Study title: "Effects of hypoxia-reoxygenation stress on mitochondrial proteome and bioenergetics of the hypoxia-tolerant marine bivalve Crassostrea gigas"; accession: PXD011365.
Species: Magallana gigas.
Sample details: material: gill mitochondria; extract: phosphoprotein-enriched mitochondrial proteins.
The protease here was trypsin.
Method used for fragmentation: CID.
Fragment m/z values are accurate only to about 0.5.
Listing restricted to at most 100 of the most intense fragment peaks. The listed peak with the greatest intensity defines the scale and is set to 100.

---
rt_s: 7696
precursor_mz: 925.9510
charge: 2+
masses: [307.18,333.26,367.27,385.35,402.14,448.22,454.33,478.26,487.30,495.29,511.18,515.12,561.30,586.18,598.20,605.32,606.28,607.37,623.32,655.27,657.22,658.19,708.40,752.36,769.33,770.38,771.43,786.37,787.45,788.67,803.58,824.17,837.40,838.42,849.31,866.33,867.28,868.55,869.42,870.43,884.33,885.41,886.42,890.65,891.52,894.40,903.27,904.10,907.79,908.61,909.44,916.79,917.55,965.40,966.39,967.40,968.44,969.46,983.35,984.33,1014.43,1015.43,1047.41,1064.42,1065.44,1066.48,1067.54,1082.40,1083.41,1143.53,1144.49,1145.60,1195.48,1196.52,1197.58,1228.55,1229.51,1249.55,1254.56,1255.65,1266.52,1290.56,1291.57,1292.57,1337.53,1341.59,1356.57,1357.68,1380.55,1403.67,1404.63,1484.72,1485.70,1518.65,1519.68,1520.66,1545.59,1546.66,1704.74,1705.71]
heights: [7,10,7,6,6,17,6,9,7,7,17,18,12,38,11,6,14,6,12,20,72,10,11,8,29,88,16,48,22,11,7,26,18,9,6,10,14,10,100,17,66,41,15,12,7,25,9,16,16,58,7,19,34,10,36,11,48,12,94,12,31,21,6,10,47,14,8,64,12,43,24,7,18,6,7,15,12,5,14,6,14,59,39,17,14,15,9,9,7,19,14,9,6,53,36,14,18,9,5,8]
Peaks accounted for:
333.26 → b2
367.27 → y3
448.22 → b3
478.26 → y4-NH3
495.29 → y4
561.30 → b4
605.32 → y5-H2O
606.28 → y5-NH3
607.37 → y5-NH3 isotope
623.32 → y5
708.40 → b5
769.33 → y6-NH3
786.37 → y6
787.45 → y6 isotope
837.40 → b6
838.42 → b6 isotope
885.41 → y7
886.42 → y7 isotope
916.79 → parent-H2O++
966.39 → b7
967.40 → b7 isotope
1014.43 → y8
1015.43 → y8 isotope
1047.41 → b8-H2O
1065.44 → b8
1066.48 → b8 isotope
1143.53 → y9
1144.49 → y9 isotope
1228.55 → b9
1229.51 → b9 isotope
1290.56 → y10
1291.57 → y10 isotope
1356.57 → b10
1357.68 → b10 isotope
1403.67 → y11
1404.63 → y11 isotope
1484.72 → b11
1485.70 → b11 isotope
1518.65 → y12
1519.68 → y12 isotope
1704.74 → b13
Putative peptide: [Carbamidomethyl]-FKDIFEEVYQQGYK
Match confidence: fairly confident, 90%
Competing matches: none in contention
Mods: carbamidomethylation on the N-terminus | Calculated monoisotopic mass: 1849.8887 Da | Error: -0.7 ppm | Explained intensity: 40% | Bond coverage: 11 of 13